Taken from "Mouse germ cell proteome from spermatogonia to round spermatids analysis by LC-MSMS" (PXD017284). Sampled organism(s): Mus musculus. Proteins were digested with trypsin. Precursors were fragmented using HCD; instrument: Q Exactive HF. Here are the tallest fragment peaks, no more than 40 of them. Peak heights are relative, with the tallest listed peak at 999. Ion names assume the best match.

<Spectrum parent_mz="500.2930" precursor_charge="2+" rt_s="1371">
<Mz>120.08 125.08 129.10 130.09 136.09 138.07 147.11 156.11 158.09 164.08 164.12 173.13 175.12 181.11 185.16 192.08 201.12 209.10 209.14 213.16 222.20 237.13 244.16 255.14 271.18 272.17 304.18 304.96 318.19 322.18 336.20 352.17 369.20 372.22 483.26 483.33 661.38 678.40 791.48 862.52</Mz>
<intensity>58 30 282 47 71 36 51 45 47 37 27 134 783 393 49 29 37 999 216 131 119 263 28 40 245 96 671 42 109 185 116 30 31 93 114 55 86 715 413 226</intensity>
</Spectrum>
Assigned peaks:
175.12 → y1
369.20 → y3
678.40 → y6
791.48 → y7
862.52 → y8
209.10 → b2
322.18 → b3
158.09 → y1-NH3
352.17 → y3-NH3
661.38 → y6-NH3
304.18 → b3-H2O
181.11 → a2
185.16 → internal LV-CO
213.16 → internal LV
Peptide candidates:
1. HALPLVGHR - very high
Mods: none
Precursor error: -5.9 ppm
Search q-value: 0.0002
Protein's organism: Mus musculus
Observed mass: 998.571 Da